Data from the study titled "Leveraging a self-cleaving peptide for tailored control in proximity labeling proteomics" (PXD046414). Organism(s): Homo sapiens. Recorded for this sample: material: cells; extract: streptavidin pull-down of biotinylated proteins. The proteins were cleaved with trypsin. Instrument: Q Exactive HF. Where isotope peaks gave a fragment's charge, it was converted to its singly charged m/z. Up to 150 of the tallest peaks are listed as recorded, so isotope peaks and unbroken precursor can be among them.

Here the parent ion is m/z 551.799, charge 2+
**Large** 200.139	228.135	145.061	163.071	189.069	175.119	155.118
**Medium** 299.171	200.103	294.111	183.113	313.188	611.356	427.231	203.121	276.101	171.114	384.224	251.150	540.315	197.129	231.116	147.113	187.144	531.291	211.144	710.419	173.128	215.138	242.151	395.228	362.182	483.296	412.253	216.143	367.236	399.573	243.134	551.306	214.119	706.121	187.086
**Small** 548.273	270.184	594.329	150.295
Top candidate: NIAQIAVVMGS (very strong)
Modifications: none
Bonds covered: 8 of 10
Taxon: Homo sapiens
Neutral mass: 1101.583 Da
Residues the ladder does not order: N1-I2, G10-S11
Ions assigned:
145.061 → y2-H2O
163.071 → y2
171.114 → int AV
189.069 → int MG
200.103 → int AQ
200.139 → a2
203.121 → int VM-CO
228.135 → b2
231.116 → int VM
242.151 → int QI
270.184 → int AVV
276.101 → y3-H2O
294.111 → y3
299.171 → b3
313.188 → int IAQ
384.224 → int AQIA
412.253 → int QIAV
427.231 → b4
540.315 → b5
594.329 → b6-NH3
611.356 → b6
710.419 → b7